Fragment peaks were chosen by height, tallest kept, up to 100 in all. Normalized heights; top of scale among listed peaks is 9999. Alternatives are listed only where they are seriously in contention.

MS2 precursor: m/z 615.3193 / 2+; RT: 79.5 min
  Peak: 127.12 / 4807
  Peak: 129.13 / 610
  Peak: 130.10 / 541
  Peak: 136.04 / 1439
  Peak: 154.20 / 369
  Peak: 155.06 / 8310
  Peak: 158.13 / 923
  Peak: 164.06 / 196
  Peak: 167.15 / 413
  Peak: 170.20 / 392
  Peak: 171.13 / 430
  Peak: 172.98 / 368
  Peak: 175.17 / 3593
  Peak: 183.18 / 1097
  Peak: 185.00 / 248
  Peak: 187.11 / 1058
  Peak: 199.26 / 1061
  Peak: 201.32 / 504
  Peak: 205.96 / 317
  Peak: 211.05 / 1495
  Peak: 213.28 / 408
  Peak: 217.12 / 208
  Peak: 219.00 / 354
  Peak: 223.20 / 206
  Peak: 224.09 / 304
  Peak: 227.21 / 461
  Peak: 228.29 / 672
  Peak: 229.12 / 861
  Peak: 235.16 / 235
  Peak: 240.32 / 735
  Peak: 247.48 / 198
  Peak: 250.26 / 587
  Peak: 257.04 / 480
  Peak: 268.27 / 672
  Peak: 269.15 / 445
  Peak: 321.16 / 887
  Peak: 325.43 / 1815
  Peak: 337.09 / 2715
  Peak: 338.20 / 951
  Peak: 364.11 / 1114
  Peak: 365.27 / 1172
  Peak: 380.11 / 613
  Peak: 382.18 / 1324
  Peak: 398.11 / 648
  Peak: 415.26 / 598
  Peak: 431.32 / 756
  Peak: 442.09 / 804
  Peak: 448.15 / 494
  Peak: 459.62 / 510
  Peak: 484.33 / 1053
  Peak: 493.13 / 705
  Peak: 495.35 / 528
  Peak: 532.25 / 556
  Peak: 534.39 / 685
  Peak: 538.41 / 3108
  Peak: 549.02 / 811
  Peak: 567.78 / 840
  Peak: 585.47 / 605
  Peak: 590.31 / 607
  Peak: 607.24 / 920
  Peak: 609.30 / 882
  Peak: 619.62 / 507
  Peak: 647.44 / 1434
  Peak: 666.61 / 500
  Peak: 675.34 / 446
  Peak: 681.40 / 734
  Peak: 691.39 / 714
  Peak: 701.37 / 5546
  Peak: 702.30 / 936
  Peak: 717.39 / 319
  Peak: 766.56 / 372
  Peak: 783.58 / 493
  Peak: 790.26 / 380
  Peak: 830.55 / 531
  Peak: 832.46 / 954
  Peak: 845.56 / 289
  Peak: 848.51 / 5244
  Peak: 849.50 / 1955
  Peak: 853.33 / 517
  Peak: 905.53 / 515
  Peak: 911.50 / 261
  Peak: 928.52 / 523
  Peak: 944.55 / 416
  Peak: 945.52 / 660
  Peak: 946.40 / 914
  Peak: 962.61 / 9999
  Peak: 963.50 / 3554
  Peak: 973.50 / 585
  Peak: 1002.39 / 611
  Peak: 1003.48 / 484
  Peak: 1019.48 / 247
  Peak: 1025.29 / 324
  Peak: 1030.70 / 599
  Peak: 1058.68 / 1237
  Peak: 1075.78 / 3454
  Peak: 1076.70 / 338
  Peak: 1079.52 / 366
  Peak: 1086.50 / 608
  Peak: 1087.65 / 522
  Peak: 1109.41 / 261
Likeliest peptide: GPLNFYSLYR (prob. 0.99)
Elemental formula: C59H84N14O15
Theoretical neutral mass: 1228.6241 Da
Precursor error: -0.0 ppm
Matched intensity: 57%
Bond coverage: 6 of 9
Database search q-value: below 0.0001
Order not shown by the fragments: G1-P2, S7-Y9
Matched peaks: {"962.61": "y7+", "155.06": "b2+", "701.37": "y5+", "848.51": "y6+", "127.12": "a2+", "175.17": "y1+", "963.50": "y7+ M+1", "1075.78": "y8+", "538.41": "y4+", "849.50": "y6+ M+1", "136.04": "immonium Y", "382.18": "b4+", "365.27": "b4-NH3+", "364.11": "b4-H2O+", "702.30": "y5+ M+1", "158.13": "y1-NH3+", "607.24": "parent-NH3++", "321.16": "y2-NH3+", "240.32": "a3+", "268.27": "b3+", "945.52": "y7-NH3+", "250.26": "b3-H2O+", "830.55": "y6-H2O+", "675.34": "b6-NH3+", "944.55": "y7-H2O+", "1076.70": "y8+ M+1"}

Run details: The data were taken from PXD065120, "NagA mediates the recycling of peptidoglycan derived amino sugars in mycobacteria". This sample is of Mycolicibacterium smegmatis origin. Experimental condition: material: whole cells; medium: Middlebrook 7H9; time: mid-exponential phase (OD600 0.8); genotype: wild type. The peptides come from proteins digested with trypsin. The peptides were measured on Orbitrap Fusion. Fragment m/z values are accurate only to about 0.5.